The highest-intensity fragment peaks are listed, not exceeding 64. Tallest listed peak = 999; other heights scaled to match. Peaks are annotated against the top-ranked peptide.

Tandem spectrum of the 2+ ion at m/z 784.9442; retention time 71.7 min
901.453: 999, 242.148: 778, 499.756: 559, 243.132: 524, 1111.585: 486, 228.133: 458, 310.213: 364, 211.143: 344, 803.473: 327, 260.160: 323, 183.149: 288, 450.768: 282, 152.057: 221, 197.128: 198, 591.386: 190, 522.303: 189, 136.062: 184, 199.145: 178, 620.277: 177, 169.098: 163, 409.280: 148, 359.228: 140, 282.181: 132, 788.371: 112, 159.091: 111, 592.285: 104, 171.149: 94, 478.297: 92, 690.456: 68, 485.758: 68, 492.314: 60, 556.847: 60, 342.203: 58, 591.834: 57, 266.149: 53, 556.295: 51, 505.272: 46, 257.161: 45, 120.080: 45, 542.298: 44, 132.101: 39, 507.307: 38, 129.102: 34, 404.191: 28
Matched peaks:
ion	m/z
y1 +L	132.101
y2 +Q	260.160
y3 +V	359.228
b2 +KQ	257.161
b5 +S[+79.9663]PV	620.277
b7 +PA	788.371
b8 +L	901.453
b9++ +P	499.756
b10 +I	1111.585
b10++	556.295
y2-H2O	242.148
y2-NH3	243.132
y3-NH3	342.203
b5-H3PO4	522.303
b8-H3PO4	803.473
b9-H3PO4++	450.768
b10-H3PO4++	507.307
b11-H3PO4++	556.847
a5	592.285
internal-PA	169.098
internal-VV-CO	171.149
internal-LP-CO	183.149
internal-PV	197.128
internal-VV	199.145
internal-LP	211.143
internal-VQ	228.133
internal-PAL	282.181
internal-PIV	310.213
internal-PIVV	409.280
internal-PALPI	492.314
internal-PALPIV	591.386
Proposed peptide: KQS[+79.9663]PVPALPIVVQL - confident
Elemental formula: C70H122N17O21P
Bond coverage: 9 of 13
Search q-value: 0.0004
Organism: Homo sapiens
Neutral mass: 1567.874 Da

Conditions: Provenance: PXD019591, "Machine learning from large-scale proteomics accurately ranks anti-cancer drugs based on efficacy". The sample comes from Homo sapiens. Recorded for this sample: material: cancer cell line. Enzyme: trypsin. Spectrometer: Q Exactive Plus.